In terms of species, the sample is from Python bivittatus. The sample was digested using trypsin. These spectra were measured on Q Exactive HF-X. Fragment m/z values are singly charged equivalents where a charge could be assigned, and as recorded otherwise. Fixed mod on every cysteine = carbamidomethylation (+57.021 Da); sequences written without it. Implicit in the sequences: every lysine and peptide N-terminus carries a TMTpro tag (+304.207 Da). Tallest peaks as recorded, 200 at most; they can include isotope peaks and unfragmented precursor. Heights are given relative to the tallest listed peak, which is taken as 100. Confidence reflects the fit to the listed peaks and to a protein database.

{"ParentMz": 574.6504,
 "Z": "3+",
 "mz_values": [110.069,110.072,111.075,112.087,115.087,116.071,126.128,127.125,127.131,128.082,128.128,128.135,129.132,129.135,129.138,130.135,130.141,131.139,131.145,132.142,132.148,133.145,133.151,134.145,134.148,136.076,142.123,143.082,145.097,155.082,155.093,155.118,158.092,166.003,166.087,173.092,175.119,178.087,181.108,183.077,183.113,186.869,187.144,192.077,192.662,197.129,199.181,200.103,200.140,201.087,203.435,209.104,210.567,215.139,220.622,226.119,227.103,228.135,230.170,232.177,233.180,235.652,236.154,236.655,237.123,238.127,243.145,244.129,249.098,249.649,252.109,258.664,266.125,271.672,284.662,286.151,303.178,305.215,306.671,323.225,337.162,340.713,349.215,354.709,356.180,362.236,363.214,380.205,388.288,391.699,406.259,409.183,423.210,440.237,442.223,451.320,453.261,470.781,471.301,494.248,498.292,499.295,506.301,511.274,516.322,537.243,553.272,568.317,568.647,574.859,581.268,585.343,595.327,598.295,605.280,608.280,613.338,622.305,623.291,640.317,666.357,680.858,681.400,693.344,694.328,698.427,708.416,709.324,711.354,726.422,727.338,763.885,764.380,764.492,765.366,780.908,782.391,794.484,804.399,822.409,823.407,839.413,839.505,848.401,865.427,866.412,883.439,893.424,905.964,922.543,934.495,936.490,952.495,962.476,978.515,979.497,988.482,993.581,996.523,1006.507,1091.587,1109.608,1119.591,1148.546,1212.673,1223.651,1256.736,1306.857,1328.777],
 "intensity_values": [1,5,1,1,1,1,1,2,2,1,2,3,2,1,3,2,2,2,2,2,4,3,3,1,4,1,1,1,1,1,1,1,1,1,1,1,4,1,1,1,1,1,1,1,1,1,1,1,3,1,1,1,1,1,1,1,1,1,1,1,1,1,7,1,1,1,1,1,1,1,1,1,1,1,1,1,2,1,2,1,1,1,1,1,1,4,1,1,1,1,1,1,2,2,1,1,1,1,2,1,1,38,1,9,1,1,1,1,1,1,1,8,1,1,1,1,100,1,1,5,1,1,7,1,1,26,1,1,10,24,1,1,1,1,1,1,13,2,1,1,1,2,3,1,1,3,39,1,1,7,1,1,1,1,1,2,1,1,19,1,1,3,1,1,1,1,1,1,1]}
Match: GHNIITAAEAHQR
Confidence: 99%
Modifications: only the fixed ones | Molecular formula: C67[13C]7H121N23[15N]2O22 | Calculated mass: 1720.9294 Da | Explained intensity: 88% | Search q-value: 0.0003 | Precursor neutral mass: 1720.929 Da
Labelled peaks:
613.338  b3
883.439  y8
499.295  b2
698.427  a4
726.422  b4
996.523  y9
782.391  y7
711.354  y6
511.274  y4
585.343  a3
922.543  b6-18
110.072  imm(H)
640.317  y5
134.148  reporter
175.119  y1
132.148  reporter
362.236  b1
866.412  y8-17
133.145  reporter
133.151  reporter
839.505  b5
129.138  reporter
128.135  reporter
1109.608  y10
200.140  int(NI-28)
129.132  reporter
130.141  reporter
130.135  reporter
471.301  a2
440.237  y3
131.139  reporter
132.142  reporter
131.145  reporter
128.128  reporter
423.210  y3-17
979.497  y9-17
127.131  reporter
303.178  y2
127.125  reporter
126.128  reporter
865.427  y8-18
494.248  y4-17
286.151  y2-17
266.125  int(HQ)
595.327  b3-18
173.092  int(TA)
228.135  int(NI)
978.515  y9-18
1223.651  y11
765.366  y7-17
209.104  int(AH)
993.581  b7-18
145.097  int(TA-28)
470.781  b6(2+)
337.162  int(AHQ)
305.215  cleaved tag
694.328  y6-17
354.709  b4-18(2+)
623.291  y5-17
442.223  y8(2+)
197.129  int(IT-18)
244.129  int(TAA)
356.180  y6(2+)
252.109  int(HN)
215.139  int(IT)
391.699  y7(2+)
409.183  int(AEAH)
622.305  y5-18
201.087  int(AE)
506.301  b7(2+)
158.092  y1-17
226.119  int(TAA-18)
187.144  int(IT-28)
220.622  y3(2+)
112.087  imm(R-17)
181.108  int(AH-28)
134.145  reporter
764.380  y7-18
183.077  int(AE-18)
155.082  int(TA-18)
693.344  y6-18
111.075  imm(H) isotope
680.858  y12(2+)
1091.587  y10-18
129.135  reporter
708.416  b4-18
143.082  int(AA)
115.087  int(AA-28)